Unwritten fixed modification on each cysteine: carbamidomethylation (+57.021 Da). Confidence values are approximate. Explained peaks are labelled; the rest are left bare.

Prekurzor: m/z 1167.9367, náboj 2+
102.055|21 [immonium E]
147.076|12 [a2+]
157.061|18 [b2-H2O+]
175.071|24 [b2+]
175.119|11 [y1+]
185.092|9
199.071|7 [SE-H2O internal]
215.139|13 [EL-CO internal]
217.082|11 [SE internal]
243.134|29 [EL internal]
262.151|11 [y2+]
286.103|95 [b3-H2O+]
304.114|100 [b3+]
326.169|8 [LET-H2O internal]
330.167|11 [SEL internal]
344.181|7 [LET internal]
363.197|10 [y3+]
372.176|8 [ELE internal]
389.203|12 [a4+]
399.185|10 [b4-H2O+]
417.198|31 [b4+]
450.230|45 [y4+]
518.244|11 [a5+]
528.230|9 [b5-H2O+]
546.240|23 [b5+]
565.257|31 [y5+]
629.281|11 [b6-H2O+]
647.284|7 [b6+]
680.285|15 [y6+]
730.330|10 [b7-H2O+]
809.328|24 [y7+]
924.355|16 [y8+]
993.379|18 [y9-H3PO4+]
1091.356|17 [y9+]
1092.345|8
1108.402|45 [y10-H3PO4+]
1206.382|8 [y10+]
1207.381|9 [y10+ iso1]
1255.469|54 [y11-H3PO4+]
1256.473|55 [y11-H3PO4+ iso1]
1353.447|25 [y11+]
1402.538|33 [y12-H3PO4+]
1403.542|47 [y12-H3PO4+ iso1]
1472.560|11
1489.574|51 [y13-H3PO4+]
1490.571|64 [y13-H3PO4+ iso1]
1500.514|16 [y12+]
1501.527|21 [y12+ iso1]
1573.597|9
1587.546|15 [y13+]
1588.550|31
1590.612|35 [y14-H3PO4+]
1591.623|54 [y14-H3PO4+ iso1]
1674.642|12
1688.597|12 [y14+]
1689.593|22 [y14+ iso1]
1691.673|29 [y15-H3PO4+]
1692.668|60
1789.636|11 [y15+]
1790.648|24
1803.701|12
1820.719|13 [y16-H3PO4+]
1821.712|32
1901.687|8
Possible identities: {"SSELETTSFFDS[Phospho]DEDDSTSR": "high"}
Chemical formula: C91H136N23O47P; Calculated monoisotopic mass: 2333.8697 Da; Error: -4.6 ppm; Share of listed intensity explained: 86%; Bond coverage: 18 of 19; Source protein: Segment polarity protein dishevelled homolog DVL-3 (DVL3, Q92997); Protein positions: 181-200; Protein's organism: Homo sapiens; Residues the ladder does not order: none

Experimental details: Source species: Homo sapiens. Recorded for this sample: strain: HEK293T; material: cells, anti-FLAG immunoprecipitate (DVL3 gel band); genotype: FLAG-DVL3 overexpression; treatment: Aurora A co-expression; extract: TiO2 phosphopeptide enrichment. Digestion of the proteins employed trypsin. MS/MS on LTQ Orbitrap Elite, fragmentation by HCD.